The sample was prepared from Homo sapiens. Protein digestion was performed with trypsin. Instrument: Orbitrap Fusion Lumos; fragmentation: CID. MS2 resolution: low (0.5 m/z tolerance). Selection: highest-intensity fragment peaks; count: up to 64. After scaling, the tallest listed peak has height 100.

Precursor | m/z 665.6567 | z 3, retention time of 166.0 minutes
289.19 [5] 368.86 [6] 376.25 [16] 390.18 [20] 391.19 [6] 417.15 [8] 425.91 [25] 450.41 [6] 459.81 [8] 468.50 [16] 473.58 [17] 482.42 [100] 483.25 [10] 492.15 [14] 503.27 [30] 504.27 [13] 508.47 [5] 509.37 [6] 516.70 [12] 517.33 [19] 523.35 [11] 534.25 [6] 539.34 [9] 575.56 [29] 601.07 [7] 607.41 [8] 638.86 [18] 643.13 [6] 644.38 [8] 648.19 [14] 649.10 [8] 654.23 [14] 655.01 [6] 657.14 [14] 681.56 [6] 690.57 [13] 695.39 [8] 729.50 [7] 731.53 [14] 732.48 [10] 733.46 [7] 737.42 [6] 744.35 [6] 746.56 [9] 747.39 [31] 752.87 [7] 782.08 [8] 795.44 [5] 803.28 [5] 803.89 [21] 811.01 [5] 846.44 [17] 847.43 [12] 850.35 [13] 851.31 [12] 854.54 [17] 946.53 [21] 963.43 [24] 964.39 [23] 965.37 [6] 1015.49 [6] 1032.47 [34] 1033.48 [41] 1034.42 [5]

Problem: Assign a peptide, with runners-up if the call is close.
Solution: [TMT6plex]-M[Oxidation]DPM[Oxidation]NIWDDIITNR
Estimated confidence: firm, 99%

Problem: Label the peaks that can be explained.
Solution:
- 289.19: y2+
- 390.18: y3+
- 391.19: y3+ isotope
- 482.42: b6++
- 492.15: b2+
- 503.27: y4+
- 504.27: y4+ isotope
- 516.70: y8++
- 575.56: b7++
- 690.57: b9++
- 731.53: y6+
- 803.28: b11++
- 846.44: y7+
- 847.43: y7+ isotope
- 850.35: b5+
- 963.43: b6+
- 1015.49: y8-NH3+
- 1032.47: y8+

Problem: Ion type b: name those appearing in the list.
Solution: b2, b5, b6, b7, b9 and b11.

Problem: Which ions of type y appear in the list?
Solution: y2, y3, y4, y6, y7 and y8.

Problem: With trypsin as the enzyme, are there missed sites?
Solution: None present.